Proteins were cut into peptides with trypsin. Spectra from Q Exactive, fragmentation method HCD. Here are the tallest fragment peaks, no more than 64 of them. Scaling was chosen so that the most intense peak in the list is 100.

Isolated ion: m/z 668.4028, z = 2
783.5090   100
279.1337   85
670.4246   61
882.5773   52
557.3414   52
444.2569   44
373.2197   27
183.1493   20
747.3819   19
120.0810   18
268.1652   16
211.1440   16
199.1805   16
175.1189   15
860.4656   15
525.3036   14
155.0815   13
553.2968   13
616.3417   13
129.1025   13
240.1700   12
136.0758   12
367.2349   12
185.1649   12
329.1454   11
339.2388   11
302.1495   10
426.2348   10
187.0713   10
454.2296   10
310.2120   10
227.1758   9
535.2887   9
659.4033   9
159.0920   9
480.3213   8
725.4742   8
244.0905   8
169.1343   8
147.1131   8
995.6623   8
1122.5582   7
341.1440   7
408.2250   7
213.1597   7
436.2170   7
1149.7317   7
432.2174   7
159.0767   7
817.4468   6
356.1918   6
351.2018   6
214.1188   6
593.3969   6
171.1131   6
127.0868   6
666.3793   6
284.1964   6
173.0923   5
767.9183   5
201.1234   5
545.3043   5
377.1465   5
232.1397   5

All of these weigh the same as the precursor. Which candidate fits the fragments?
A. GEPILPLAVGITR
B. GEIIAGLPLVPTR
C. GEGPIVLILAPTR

Result: C, GEGPIVLILAPTR. The matched b and y ions number 3 for A, 4 for B and 15 for C.

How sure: near certain
Peak annotations: 783.5090 (y7) | 670.4246 (y6) | 882.5773 (y8) | 557.3414 (y5) | 444.2569 (y4) | 373.2197 (y3) | 183.1493 (int. PI-CO) | 268.1652 (int. GPI) | 211.1440 (int. PI) | 199.1805 (int. LI-CO) | 175.1189 (y1) | 525.3036 (a6) | 155.0815 (int. GP) | 553.2968 (b6) | 367.2349 (int. GPIV) | 185.1649 (int. IV-CO) | 426.2348 (a5) | 187.0713 (b2) | 454.2296 (b5) | 310.2120 (int. PIV) | 227.1758 (int. LI) | 535.2887 (b6-H2O) | 659.4033 (precursor-H2O++) | 244.0905 (b3) | 995.6623 (y9) | 341.1440 (b4) | 213.1597 (int. IV) | 436.2170 (b5-H2O) | 1149.7317 (y11) | 159.0767 (a2) | 356.1918 (y3-NH3) | 127.0868 (int. GP-CO) | 666.3793 (b7)